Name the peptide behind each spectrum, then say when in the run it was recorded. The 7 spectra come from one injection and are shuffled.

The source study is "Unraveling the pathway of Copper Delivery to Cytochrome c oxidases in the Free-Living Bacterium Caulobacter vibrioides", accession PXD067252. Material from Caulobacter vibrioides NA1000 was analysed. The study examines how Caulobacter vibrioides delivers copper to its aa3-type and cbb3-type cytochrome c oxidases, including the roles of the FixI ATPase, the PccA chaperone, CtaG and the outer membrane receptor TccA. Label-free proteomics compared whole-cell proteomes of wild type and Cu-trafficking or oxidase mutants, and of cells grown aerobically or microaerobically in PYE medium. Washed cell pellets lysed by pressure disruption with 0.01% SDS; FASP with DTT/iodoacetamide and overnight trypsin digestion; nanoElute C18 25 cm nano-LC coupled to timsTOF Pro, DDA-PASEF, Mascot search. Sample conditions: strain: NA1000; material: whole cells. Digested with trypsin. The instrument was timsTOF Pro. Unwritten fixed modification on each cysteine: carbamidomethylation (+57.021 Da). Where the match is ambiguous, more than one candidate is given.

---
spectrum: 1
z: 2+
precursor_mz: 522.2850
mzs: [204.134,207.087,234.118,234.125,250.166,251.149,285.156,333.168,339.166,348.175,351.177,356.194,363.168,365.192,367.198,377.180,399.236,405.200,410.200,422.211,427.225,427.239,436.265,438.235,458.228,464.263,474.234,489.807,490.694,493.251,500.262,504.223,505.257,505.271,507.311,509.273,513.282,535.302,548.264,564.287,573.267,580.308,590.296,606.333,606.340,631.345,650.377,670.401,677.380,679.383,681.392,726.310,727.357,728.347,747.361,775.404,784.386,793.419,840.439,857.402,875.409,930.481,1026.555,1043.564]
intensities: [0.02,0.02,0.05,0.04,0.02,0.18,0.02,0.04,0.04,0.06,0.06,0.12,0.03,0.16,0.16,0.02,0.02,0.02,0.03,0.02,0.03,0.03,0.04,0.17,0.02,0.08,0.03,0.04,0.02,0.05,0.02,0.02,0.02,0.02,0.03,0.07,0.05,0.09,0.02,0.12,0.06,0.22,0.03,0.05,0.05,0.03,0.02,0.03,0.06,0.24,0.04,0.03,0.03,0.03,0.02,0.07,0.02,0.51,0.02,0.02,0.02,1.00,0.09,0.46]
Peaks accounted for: 204.134 y2+, 367.198 y3+, 438.235 y4+, 509.273 y5+, 580.308 y6+, 679.383 y7+, 793.419 y8+, 930.481 y9+, 251.149 b2+, 365.192 b3+, 464.263 b4+, 535.302 b5+, 606.333 b6+, 677.380 b7+, 840.439 b8+, 436.265 a4+, 513.282 p-H2O++, 1043.564 p+, 285.156 internal NVA, 351.177 internal HNV, 356.194 internal NVAA, 363.168 internal AAYG, 377.180 internal AAAY
First choice: IHNVAAAYGK
Confidence: secure, 99%
Retention time: 25.2 min

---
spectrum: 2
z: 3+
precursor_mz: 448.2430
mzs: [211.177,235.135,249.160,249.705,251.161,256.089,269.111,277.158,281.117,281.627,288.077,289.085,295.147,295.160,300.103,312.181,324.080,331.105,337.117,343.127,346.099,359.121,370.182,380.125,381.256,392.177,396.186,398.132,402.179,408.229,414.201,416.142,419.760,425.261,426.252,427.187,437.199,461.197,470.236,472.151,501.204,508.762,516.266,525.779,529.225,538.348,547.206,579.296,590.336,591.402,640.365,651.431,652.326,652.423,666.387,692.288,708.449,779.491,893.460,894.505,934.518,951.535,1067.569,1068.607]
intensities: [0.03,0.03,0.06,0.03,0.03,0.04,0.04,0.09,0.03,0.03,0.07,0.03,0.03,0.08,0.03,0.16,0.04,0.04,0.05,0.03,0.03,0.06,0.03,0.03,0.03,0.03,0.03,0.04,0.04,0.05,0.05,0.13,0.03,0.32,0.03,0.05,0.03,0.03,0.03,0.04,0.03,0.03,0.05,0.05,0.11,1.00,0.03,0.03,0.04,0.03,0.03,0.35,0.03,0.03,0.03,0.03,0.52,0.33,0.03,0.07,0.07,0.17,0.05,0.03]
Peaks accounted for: 312.181 y2+, 425.261 y3+, 538.348 y4+, 651.431 y5+, 708.449 y6+, 779.491 y7+, 894.505 y8+, 951.535 y9+, 590.336 y11++, 277.158 b2+, 392.177 b3+, 692.288 b7+, 295.147 y2-NH3+, 408.229 y3-NH3+, 934.518 y9-NH3+, 249.160 a2+, 359.121 internal DGDA
First choice: YIDGDAGILLHR
Confidence: secure, 99%
Retention time: 37.2 min

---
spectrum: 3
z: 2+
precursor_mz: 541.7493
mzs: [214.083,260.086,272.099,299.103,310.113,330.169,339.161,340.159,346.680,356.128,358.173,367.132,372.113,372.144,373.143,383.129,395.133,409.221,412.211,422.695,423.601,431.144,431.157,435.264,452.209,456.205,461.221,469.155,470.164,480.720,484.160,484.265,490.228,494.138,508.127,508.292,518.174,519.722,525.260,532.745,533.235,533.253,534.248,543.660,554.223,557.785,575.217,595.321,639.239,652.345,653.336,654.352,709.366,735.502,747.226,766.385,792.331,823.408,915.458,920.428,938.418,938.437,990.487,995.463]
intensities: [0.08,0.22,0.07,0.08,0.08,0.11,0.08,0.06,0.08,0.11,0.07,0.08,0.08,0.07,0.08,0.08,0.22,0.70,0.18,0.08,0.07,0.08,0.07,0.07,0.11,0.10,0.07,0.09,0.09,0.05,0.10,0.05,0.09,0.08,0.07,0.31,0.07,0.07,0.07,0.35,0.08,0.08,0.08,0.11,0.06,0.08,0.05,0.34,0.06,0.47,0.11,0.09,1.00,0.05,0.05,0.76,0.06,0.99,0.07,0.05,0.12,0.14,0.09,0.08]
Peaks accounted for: 409.221 y3+, 508.292 y4+, 595.321 y5+, 652.345 y6+, 709.366 y7+, 766.385 y8+, 823.408 y9+, 412.211 y9++, 938.437 y10+, 995.463 y11+, 260.086 b3+, 431.157 b6+, 575.217 b8+, 346.680 y7-NH3++, 920.428 y10-H2O+, 299.103 b4-H2O+, 356.128 b5-H2O+, 470.164 b7-H2O+, 532.745 p-H2O++, 533.235 p-NH3++
First choice: SGN[+0.9840]GGGGSVSFR
Confidence: secure, 99%
Retention time: 19.5 min

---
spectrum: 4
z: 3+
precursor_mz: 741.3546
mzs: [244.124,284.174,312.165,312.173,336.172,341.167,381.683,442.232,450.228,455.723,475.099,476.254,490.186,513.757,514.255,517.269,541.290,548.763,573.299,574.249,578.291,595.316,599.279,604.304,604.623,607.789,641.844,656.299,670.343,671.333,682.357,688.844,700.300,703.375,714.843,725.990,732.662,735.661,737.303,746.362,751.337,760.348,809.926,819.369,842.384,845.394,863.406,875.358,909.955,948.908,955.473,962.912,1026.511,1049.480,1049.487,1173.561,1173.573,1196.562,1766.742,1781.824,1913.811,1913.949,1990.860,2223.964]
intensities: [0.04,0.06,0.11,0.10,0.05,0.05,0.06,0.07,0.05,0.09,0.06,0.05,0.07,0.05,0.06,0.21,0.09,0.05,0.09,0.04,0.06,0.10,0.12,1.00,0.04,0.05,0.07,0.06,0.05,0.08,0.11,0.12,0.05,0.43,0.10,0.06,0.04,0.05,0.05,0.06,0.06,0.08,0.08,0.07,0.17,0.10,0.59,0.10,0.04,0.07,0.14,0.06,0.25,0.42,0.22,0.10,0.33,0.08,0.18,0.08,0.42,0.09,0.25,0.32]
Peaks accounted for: 517.269 y4+, 604.304 y5+, 703.375 y6+, 863.406 y7+, 1049.480 y8+, 1196.562 y9+, 442.232 b4+, 541.290 b5+, 670.343 b6+, 842.384 b8+, 955.473 b9+, 1026.511 b10+, 513.757 b10++, 1173.573 b11+, 760.348 b13++, 845.394 y7-H2O+, 578.291 b11-H2O++, 671.333 b12-H2O++, 751.337 b13-H2O++, 514.255 b10++ M+1
First choice: KDPTVEN[+0.9840]GLAFWCVSDNLR
Confidence: probable, 95%
Retention time: 41.3 min

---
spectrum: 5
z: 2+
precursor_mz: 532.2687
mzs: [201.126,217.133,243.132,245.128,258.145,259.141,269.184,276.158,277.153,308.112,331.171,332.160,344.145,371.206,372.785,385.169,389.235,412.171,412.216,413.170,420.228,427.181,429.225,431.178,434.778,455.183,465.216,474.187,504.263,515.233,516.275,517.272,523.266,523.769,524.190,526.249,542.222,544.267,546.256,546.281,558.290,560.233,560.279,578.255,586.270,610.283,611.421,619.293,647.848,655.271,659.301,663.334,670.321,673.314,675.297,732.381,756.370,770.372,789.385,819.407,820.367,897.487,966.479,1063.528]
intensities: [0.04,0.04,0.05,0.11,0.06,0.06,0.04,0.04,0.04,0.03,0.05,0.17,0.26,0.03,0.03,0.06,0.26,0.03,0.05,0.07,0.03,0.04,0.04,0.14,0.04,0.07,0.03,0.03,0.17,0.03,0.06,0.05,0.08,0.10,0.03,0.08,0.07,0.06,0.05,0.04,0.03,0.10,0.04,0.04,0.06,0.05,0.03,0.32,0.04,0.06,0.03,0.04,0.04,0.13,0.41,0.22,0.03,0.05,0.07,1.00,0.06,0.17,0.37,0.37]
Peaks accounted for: 276.158 y2+, 389.235 y3+, 504.263 y4+, 619.293 y5+, 732.381 y6+, 819.407 y7+, 966.479 y8+, 245.128 b2+, 332.160 b3+, 560.279 b5+, 675.297 b6+, 258.145 y2-H2O+, 770.372 b7-H2O+, 217.133 a2+, 523.266 p-H2O++, 1063.528 p+, 243.132 internal LE, 344.145 internal LDD, 431.178 internal SLDD, 523.769 p-H2O++ M+1
First choice: PFSLDDLEK
Confidence: secure, 99%
Retention time: 39.3 min

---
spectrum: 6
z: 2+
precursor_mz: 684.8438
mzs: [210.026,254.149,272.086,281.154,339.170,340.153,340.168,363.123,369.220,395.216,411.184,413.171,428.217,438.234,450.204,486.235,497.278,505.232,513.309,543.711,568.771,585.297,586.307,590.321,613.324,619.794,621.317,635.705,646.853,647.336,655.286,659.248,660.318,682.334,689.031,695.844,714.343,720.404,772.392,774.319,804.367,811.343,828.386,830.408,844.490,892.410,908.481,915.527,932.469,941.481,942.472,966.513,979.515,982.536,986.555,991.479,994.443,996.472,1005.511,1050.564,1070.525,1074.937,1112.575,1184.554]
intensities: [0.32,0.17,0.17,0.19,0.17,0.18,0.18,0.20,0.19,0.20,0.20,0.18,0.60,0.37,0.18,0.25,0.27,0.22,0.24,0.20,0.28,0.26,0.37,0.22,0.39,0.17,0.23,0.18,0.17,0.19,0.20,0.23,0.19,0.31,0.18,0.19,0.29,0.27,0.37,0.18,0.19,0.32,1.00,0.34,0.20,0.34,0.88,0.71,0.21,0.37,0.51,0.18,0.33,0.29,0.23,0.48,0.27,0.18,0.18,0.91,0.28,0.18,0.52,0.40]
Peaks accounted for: 438.234 y3+, 585.297 y4+, 714.343 y5+, 828.386 y6+, 941.481 y7+, 1070.525 y8+, 1184.554 y9+, 428.217 b4+, 411.184 b4-NH3+
First choice: ALNEINQ[+0.9840]FYQK
Confidence: probable, 95%
Retention time: 30.3 min

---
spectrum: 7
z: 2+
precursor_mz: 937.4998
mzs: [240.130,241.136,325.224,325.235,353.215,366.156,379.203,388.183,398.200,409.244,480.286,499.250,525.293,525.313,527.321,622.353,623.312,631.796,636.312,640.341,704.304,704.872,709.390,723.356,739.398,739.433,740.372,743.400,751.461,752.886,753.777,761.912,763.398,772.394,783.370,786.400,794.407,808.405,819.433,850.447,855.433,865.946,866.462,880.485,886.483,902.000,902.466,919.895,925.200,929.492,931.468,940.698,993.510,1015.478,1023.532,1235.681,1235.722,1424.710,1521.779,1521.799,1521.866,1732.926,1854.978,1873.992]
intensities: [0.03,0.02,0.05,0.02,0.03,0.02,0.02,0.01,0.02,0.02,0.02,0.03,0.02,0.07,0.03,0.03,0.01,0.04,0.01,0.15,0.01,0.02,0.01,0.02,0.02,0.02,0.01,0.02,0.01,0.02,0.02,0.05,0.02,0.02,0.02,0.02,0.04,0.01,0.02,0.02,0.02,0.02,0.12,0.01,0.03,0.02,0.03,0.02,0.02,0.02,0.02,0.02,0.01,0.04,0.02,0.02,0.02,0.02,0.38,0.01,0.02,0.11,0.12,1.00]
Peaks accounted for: 525.313 y5+, 640.341 y6+, 739.398 y7+, 886.483 y8+, 1023.532 y9+, 1424.710 y13+, 1521.779 y14+, 866.462 y16++, 240.130 b3+, 353.215 b4+, 622.353 b7+, 772.394 b15++, 623.312 y6-NH3+, 752.886 y14-NH3++, 855.433 b17-H2O++, 325.224 a4+, 1873.992 p+, 398.200 internal PTAQ, 409.244 internal PIPT, 499.250 internal PTAQT, 636.312 internal PTAQTH
First choice: AAPIPTAQTHFVN[+0.9840]GHALK
Confidence: secure, 98%
Retention time: 29.9 min